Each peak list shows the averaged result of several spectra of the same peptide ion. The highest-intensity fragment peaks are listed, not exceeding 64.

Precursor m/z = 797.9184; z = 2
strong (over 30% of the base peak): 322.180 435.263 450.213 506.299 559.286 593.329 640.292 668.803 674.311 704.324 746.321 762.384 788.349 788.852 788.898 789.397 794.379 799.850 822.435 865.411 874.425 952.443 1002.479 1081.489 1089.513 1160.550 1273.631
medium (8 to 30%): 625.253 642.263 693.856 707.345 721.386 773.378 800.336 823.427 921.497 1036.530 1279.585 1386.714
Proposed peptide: AHILASQTVDQQQR
Confidence: secure, 99%
Not ruled out: none close
PTMs: none | Elemental formula: C66H111N23O23 | Explained intensity: 62% | Cleavages seen: 10 of 13 | Residues the ladder does not order: Q11-R14
Identified fragments: 506.299 = b5; 322.180 = b3; 435.263 = b4; 1089.513 = y9; 789.397 = precursor-NH3 2+; 1273.631 = y11; 1160.550 = y10; 674.311 = y5; 874.425 = y7; 559.286 = y4; 788.898 = precursor-H2O 2+; 1002.479 = y8; 593.329 = b6; 822.435 = b8; 762.384 = y13 2+; 1386.714 = y12; 773.378 = y6; 721.386 = b7; 693.856 = y12 2+; 1036.530 = b10; 921.497 = b9; 823.427 = b8 M+1

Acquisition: The sample material stems from Zea mays. The data were collected using CID fragmentation.